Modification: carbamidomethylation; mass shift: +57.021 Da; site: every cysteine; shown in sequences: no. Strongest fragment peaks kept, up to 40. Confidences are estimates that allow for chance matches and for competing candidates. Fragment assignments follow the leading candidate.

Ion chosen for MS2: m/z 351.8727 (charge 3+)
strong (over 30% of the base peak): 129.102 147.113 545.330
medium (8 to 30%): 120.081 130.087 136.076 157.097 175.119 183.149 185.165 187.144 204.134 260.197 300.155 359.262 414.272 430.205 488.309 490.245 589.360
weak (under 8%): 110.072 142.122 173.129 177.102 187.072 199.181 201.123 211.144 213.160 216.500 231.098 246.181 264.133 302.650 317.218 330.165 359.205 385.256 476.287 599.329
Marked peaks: [(147.11, "y1 +K"), (204.13, "y2 +G"), (317.22, "y3 +I"), (414.27, "y4 +P"), (430.21, "b4"), (264.13, "b5²⁺ +P"), (129.10, "y1-H2O"), (130.09, "y1-NH3")]
Hits:
1. SDRAPIPIGK 99%
Modifications: none
Elemental formula: C46H80N14O14
Calculated mass: 1052.5978 Da
Precursor mass error: -1.5 ppm
Intensity explained: 39%
Bond coverage: 6 of 9
Protein: glutamate synthase (ferredoxin) (LOC100827937, I1GRK9)
Order not fixed by the main ion series: S1-A4

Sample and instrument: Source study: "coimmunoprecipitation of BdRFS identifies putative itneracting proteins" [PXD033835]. Source organism: Brachypodium distachyon. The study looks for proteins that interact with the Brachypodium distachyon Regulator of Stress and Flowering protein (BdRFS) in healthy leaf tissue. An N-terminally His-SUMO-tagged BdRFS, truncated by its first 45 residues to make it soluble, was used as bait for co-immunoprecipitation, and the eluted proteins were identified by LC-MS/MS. Recorded for this sample: material: leaf; health: healthy; extract: co-immunoprecipitation eluate, in-gel trypsin digest. The sample was digested using trypsin. Instrument: Q Exactive HF; fragmentation: HCD.